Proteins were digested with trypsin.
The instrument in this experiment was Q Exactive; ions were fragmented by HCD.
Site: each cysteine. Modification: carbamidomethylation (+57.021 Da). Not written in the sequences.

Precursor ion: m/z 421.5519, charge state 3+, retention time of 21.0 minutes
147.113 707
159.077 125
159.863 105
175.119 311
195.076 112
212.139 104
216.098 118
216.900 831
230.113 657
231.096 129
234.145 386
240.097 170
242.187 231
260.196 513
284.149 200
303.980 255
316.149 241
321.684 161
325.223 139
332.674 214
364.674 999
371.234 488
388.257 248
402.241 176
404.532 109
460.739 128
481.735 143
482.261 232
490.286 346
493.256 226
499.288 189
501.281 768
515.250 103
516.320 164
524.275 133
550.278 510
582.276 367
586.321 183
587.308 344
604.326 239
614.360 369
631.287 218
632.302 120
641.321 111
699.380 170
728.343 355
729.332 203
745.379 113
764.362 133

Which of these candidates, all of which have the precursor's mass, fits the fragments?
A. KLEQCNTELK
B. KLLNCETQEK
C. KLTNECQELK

The answer is A, KLEQCNTELK. Matched b and y ions per candidate: 8 for A, 2 for B and 4 for C.

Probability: 99%
Matched peaks: 147.113 [y1], 242.187 [b2], 260.196 [y2], 371.234 [b3], 482.261 [b4-NH3], 490.286 [y4], 499.288 [b4], 586.321 [y5-H2O], 587.308 [y5-NH3], 604.326 [y5], 764.362 [y6]